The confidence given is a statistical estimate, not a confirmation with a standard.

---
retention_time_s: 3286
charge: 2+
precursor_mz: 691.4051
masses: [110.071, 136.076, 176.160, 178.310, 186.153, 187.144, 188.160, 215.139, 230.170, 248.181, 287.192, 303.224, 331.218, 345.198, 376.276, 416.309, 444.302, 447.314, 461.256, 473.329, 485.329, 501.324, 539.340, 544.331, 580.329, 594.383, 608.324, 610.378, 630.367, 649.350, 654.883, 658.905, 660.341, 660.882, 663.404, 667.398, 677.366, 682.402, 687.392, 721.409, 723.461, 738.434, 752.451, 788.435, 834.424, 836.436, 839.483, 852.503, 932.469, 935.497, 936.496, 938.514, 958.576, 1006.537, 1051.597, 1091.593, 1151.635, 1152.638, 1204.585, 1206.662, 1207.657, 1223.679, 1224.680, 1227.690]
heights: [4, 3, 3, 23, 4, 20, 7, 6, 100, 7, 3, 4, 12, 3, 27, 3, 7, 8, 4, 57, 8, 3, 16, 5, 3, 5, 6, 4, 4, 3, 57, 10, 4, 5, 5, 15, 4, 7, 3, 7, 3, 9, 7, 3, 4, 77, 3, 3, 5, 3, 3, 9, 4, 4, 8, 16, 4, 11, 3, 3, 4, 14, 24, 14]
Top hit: (+229.16)-TIGEGTFAK(+229.16) - 0.45 or (+229.16)-TLGEGTFAK(+229.16) - 0.45
These differ only by I and L, which have the same mass.
Annotated peaks, assuming the first:
230.170  whole tag
303.224  a1
331.218  b1
376.276  y1
416.309  a2
444.302  b2
447.314  y2
473.329  a3
501.324  b3
594.383  y3
630.367  b4
682.402  p-H2O++
687.392  b5
752.451  y5
788.435  b6
935.497  b7
938.514  y7
1006.537  b8
1051.597  y8

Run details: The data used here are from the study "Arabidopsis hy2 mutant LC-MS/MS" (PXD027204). Organism of origin: Arabidopsis thaliana. Sample conditions: strain: Col-4; material: seedlings; genotype: wild type; medium: half-strength Murashige and Skoog, 1% sucrose, agar; fraction: 5. Protease for the digest: trypsin. Precursors were fragmented using HCD; instrument: Orbitrap Fusion Lumos.